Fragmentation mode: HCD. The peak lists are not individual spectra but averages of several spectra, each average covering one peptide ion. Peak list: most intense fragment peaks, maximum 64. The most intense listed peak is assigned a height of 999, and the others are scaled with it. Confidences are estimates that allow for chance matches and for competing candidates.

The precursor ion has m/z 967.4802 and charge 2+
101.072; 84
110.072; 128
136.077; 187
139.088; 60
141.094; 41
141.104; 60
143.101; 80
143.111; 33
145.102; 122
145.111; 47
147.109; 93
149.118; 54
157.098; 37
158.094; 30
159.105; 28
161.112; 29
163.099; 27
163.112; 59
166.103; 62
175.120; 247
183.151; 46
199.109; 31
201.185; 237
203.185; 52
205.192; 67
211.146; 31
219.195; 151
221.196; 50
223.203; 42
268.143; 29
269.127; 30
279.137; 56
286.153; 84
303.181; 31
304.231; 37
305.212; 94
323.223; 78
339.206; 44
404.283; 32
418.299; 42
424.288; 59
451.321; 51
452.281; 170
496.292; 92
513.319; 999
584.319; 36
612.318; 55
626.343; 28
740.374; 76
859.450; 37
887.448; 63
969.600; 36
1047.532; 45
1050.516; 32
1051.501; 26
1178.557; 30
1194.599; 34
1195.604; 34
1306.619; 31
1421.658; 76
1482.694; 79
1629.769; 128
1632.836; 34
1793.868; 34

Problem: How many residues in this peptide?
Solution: 12 amino acid residues.

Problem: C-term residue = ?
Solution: Arginine, written R.

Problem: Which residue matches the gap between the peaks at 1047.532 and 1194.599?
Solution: The separation is 147.067, consistent with phenylalanine (F) at residue mass 147.068.

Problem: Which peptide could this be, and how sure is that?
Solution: [iTRAQ8plex]-FC[Carbamidomethyl]QFYQQDPLQR - firm

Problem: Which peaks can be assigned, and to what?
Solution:
101.072 → imm Q
136.077 → imm Y
158.094 → y1-NH3
175.120 → y1
183.151 → internal-PL-CO
211.146 → internal-PL
286.153 → y2-NH3
303.181 → y2
305.212 → tag ion
339.206 → internal-PLQ
424.288 → a1
452.281 → b1
496.292 → y4-NH3
513.319 → y4
584.319 → a2
612.318 → b2
740.374 → b3
859.450 → a4
887.448 → b4
1047.532 → y8
1050.516 → b5
1178.557 → b6
1194.599 → y9
1195.604 → y9+i
1306.619 → b7
1421.658 → b8
1482.694 → y11

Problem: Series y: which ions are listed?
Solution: y1, y2, y4, y8, y9 and y11.

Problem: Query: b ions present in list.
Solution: b1, b2, b3, b4, b5, b6, b7 and b8.

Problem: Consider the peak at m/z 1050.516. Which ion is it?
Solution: m/z 1050.516 is due to b5, that is, the first 5 residues (FCQFY), charge 1+.

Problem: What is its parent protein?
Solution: Mlc titration factor A (mtfA, P76346), residues 238 to 249.